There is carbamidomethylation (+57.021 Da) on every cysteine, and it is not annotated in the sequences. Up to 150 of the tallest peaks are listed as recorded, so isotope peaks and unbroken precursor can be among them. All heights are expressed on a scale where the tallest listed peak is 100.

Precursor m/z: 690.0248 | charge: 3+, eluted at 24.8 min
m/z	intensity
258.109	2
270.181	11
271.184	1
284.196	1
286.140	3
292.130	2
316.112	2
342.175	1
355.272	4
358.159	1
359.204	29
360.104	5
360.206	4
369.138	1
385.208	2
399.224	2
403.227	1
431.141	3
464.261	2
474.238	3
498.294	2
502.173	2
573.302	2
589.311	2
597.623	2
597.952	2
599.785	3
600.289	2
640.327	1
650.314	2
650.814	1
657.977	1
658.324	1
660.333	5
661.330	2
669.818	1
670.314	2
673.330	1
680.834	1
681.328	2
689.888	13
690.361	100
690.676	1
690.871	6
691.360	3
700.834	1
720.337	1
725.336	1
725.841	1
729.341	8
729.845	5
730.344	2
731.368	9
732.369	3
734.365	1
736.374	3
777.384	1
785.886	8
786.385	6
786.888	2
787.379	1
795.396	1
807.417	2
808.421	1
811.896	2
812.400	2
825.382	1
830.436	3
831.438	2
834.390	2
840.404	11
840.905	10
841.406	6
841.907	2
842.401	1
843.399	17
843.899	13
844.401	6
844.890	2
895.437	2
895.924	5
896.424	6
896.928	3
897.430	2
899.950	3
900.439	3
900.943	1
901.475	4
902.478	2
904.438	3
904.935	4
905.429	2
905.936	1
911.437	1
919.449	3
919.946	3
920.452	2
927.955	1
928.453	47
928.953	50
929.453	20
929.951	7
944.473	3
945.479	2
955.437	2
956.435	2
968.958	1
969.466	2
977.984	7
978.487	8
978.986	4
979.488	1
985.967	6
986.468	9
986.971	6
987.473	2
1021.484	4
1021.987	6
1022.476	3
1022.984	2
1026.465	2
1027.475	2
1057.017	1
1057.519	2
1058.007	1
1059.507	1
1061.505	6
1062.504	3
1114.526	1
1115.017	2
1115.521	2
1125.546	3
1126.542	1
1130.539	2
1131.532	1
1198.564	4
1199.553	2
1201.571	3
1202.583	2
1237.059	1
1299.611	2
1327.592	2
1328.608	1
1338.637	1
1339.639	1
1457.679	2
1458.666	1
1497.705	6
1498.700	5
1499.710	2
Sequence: IVGIDLGTTHCAVASVDPSR
Match confidence: fairly confident
Calculated mass: 2067.0419 Da | Error: +5.2 ppm | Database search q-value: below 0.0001 | Protein: Heat shock protein 70 family protein (MXAN_5323, Q1D1K0) | Location: 3-22 | Protein's organism: Myxococcus xanthus
Interpreted peaks:
359.20 → y3
573.30 → y5
660.33 → y6
731.37 → y7
830.44 → y8
901.48 → y9
1061.51 → y10
1198.56 → y11
599.79 → y11 2+
1299.61 → y12
650.31 → y12 2+
700.83 → y13 2+
1457.68 → y14
729.34 → y14 2+
785.89 → y15 2+
843.40 → y16 2+
899.95 → y17 2+
928.45 → y18 2+
977.98 → y19 2+
270.18 → b3
498.29 → b5
342.18 → y3-NH3
720.34 → y14-H2O 2+
834.39 → y16-H2O 2+
919.45 → y18-H2O 2+
286.14 → internal GID
385.21 → internal VGID
271.18 → b3 isotope
360.21 → y3 isotope
600.29 → y11 2+ isotope
650.81 → y12 2+ isotope
661.33 → y6 isotope
729.85 → y14 2+ isotope
730.34 → y14 2+ 2nd isotope
732.37 → y7 isotope
786.39 → y15 2+ isotope
786.89 → y15 2+ 2nd isotope
831.44 → y8 isotope
843.90 → y16 2+ isotope
844.40 → y16 2+ 2nd isotope
902.48 → y9 isotope
919.95 → y18-H2O 2+ isotope
920.45 → y18-H2O 2+ 2nd isotope
928.95 → y18 2+ isotope
929.45 → y18 2+ 2nd isotope
929.95 → y18 2+ 3rd isotope
978.49 → y19 2+ isotope
978.99 → y19 2+ 2nd isotope
979.49 → y19 2+ 3rd isotope
1062.50 → y10 isotope
Likely co-fragmented peptide: AVIDEDAAYQGGVQHAADHAFWVER [z=4] - b3 284.20, b4 399.22, y3 403.23, y4 589.31, y5 736.37, y6 807.42, y7 944.47, y8 1059.51, y9 1130.54, y10 1201.57, y11 1338.64

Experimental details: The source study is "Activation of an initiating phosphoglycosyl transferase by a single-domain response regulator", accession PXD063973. Organism(s): Myxococcus xanthus DK 1622. Recorded for this sample: strain: DK1622 background; material: cells. Protein cleavage by trypsin. Fragment spectra were generated by HCD and measured on Orbitrap Exploris 480.